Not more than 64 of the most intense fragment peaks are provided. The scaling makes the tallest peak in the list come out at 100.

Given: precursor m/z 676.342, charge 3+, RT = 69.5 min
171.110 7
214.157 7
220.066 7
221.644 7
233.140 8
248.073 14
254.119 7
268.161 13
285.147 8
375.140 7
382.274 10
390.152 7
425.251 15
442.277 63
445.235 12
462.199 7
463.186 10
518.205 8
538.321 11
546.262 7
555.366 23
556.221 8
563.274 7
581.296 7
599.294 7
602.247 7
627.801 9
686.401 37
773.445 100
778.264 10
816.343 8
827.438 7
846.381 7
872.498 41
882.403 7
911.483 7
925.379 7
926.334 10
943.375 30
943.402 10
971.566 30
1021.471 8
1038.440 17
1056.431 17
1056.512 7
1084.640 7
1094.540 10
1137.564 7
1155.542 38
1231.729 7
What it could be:
* SC[Carbamidomethyl]SPYNSFIVVSMLPAVR 0.99
Monoisotopic mass: 2026.0016 Da
Explained intensity: 59%
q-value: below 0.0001
Stretches of unproven order: S1-C2, S3-S7, P15-R18
Labelled peaks:
221.644,y4^2+
248.073,b2
425.251,y4-17
442.277,y4
462.199,internal-SPYN
555.366,y5
686.401,y6
773.445,y7
872.498,y8
926.334,b8-17
943.375,b8
971.566,y9
1038.440,b9-18
1056.431,b9
1084.640,y10
1231.729,y11

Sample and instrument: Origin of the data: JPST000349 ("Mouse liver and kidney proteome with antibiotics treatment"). Material from Mus musculus was analysed. Sample conditions: material: kidney. The proteins were cleaved with trypsin. The spectra were recorded on TripleTOF 5600.